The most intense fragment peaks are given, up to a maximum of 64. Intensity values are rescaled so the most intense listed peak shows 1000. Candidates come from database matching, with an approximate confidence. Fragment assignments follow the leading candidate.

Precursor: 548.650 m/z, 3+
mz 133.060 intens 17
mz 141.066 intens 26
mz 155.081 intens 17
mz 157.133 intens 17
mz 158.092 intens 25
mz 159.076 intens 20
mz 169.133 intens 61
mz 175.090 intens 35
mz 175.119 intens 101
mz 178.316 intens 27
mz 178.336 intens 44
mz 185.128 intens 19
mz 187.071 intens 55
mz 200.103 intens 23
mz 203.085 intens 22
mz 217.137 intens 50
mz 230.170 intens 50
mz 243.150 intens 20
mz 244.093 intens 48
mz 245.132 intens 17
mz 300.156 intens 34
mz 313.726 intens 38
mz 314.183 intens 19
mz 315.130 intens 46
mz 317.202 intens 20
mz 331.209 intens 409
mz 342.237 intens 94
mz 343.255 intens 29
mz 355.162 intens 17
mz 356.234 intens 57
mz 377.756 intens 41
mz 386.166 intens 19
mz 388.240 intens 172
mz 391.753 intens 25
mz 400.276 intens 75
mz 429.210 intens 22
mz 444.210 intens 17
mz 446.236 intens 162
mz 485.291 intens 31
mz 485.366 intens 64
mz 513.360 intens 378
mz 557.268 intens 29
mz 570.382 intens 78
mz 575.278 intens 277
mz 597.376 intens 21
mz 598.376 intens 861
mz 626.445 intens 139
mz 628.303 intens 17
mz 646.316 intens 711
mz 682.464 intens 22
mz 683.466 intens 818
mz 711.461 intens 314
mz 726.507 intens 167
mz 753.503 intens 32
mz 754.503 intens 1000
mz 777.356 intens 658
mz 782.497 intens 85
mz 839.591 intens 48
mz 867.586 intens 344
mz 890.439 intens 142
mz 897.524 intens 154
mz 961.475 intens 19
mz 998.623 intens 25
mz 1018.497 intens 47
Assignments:
175.119,y1 +R
331.209,y3 +GV
446.236,y4 +D
575.278,y5 +E
646.316,y6 +A
777.356,y7 +M
890.439,y8 +L
961.475,y9 +A
1018.497,y10 +G
343.255,b1 +[+229.1629]-L
400.276,b2 +G
513.360,b3 +L
626.445,b4 +L
683.466,b5 +G
754.503,b6 +A
867.586,b7 +L
998.623,b8 +M
158.092,y1-NH3
314.183,y3-NH3
429.210,y4-NH3
557.268,y5-H2O
628.303,y6-H2O
485.366,a3
726.507,a6
839.591,a7
157.133,int(AL-CO)
175.090,int(MA-CO)
185.128,int(AL)
203.085,int(MA)
217.137,int(LM-CO)
245.132,int(LM)
230.170,whole tag
First choice: [+229.1629]-LGLLGALMAEDGVR
Match confidence: 0.99
Calculated monoisotopic mass: 1642.9279 Da
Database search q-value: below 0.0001
From protein: Sentrin-specific protease 3 (SENP3, Q9H4L4)
Protein positions: 197-210
Taxon: Homo sapiens
Residues whose order the peaks leave open: G12-V13

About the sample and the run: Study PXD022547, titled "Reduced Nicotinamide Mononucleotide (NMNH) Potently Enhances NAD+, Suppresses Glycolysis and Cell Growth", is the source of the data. Sample organism: Homo sapiens. Conditions of this sample: material: cultured cells. The peptides come from proteins digested with trypsin. Spectra were recorded on Orbitrap Fusion Lumos using HCD fragmentation.